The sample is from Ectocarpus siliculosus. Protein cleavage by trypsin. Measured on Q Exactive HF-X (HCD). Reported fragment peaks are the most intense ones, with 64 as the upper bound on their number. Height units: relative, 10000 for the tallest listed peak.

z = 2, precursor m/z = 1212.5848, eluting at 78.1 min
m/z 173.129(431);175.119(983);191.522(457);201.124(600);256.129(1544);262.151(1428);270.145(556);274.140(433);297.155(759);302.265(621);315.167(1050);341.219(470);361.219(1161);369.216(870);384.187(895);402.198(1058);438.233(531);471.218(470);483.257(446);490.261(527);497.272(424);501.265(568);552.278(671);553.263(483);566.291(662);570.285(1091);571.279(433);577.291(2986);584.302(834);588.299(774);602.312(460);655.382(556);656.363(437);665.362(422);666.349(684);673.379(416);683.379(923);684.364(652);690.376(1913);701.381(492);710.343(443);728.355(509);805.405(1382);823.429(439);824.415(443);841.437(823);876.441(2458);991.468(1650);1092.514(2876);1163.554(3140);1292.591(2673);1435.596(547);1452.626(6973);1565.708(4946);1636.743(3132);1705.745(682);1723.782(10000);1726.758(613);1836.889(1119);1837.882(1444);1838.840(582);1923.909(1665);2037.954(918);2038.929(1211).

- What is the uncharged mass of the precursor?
  2423.155 Da [(m/z − 1.00728) × 2].

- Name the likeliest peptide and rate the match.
  VSSINSISALC[+57.0215]EATDADISEVSR - 0.99

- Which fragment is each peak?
  1723.78: y16+, 1452.63: y13+, 1565.71: y14+, 1163.55: y11+, 1636.74: y15+, 577.29: y5+, 1092.51: y10+, 1292.59: y12+, 876.44: y8+, 690.38: y6+, 1923.91: y18+, 991.47: y9+, 256.13: b3-H2O+, 262.15: y2+, 805.41: y7+, 361.22: y3+, 570.29: b6-H2O+, 402.20: int(SSIN), 315.17: int(SIN), 175.12: y1+, 683.38: b7-H2O+, 2037.95: y19+, 369.22: b4-H2O+, 841.44: b9-H2O+, 588.30: b6+, 297.16: int(SIN-H2O), 684.36: b7-NH3+, 201.12: int(SI), 501.27: b5+, 1435.60: y13-NH3+, 490.26: y4+, 701.38: b7+, 483.26: b5-H2O+, 274.14: b3+, 571.28: b6-NH3+, 173.13: int(SI-CO)

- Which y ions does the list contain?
  y1, y2, y3, y4, y5, y6, y7, y8, y9, y10, y11, y12, y13, y14, y15, y16, y18 and y19.

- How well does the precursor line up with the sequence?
  From the calculated m/z, 1212.5816, an error of +2.7 ppm follows.